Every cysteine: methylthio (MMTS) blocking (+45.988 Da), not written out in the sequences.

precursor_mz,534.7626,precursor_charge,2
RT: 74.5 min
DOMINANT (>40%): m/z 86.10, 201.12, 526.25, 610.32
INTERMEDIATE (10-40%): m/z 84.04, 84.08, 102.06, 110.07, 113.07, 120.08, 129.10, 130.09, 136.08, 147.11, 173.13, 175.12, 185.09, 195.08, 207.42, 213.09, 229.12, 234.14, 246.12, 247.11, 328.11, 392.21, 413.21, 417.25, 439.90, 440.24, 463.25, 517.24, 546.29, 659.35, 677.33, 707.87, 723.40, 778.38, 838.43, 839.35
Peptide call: ETDIFASASK
Match probability: 0.99
Elemental formula: C46H73N11O18 | Theoretical neutral mass: 1067.5135 Da | Error: -2.7 ppm | Bonds covered: 7 of 9 | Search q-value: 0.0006 | Protein: Telomere-associated protein RIF1 (Rif1, J7I1C3) | Residues: 1993-2002 | Species: Mus musculus | Neutral mass: 1067.511 Da | Residues the ladder does not order: E1-T2, S7-A8
Ions assigned: y1 147.11, y2 234.14, y4 392.21, y5 463.25, y6 610.32, y7 723.40, y8 838.43, y1-H2O 129.10, y1-NH3 130.09, b2-H2O 213.09, b3-H2O 328.11, a1 102.06, prec-NH3 2+ 526.25, int DI-CO 201.12, int DI 229.12, imm(E-H2O) 84.04, imm(K-NH3) 84.08, imm(L/I) 86.10, imm(F) 120.08

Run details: In terms of species, the sample is from Mus musculus. Experimental condition: strain: TSGFP trophoblast stem cell line; material: trophoblast stem cells; genotype: Tbl1x-3xFlag overexpression; treatment: PD0325901; dose: 3 µM; extract: anti-FLAG co-immunoprecipitation of nuclear extract, on-bead digest; method: Q Exactive HF. Cleaved with trypsin. Fragmentation = HCD.